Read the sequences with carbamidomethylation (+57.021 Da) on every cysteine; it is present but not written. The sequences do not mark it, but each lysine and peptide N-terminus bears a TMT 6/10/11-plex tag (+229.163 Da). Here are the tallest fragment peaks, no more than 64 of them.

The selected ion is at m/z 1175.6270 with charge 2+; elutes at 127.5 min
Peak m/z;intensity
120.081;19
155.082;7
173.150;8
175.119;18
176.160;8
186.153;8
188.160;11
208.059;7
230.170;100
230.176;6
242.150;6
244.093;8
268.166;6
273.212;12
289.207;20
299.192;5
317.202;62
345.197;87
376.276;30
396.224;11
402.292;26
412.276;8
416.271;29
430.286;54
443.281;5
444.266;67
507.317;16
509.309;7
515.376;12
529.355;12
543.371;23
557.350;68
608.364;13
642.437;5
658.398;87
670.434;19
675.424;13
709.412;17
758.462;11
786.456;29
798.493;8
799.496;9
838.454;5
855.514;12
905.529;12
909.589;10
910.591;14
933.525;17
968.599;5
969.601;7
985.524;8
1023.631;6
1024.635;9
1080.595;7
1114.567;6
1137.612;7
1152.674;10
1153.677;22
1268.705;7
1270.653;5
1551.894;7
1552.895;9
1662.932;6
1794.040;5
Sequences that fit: {"SLIDQFFGVEFETTMK": "99%"}
PTMs: only the fixed ones
Precursor mass error: +2.7 ppm
Explained intensity: 51%
Bond coverage: 15 of 15
Source protein: Ubiquitin carboxyl-terminal hydrolase 14 (USP14, P54578)
Location: 241-256
Taxon: Homo sapiens
Precursor neutral mass: 2349.239 Da
Labelled peaks:
y1	376.276
y2	507.317
y3	608.364
y4	709.412
y5	838.454
y6	985.524
y7	1114.567
y9	1270.653
b1	317.202
b2	430.286
b3	543.371
b4	658.398
b5	786.456
b6	933.525
b7	1080.595
b8	1137.612
b2-H2O	412.276
a1	289.207
a2	402.292
a3	515.376
a5	758.462
a6	905.529
int(DQ)	244.093
F immonium	120.081
intact tag	230.170

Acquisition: The specimen is from Homo sapiens. The sample: run type: fraction series; material: cells; fraction: 6. Protease: trypsin. The peptide ions were fragmented by HCD; the mass spectrometer was Q Exactive HF.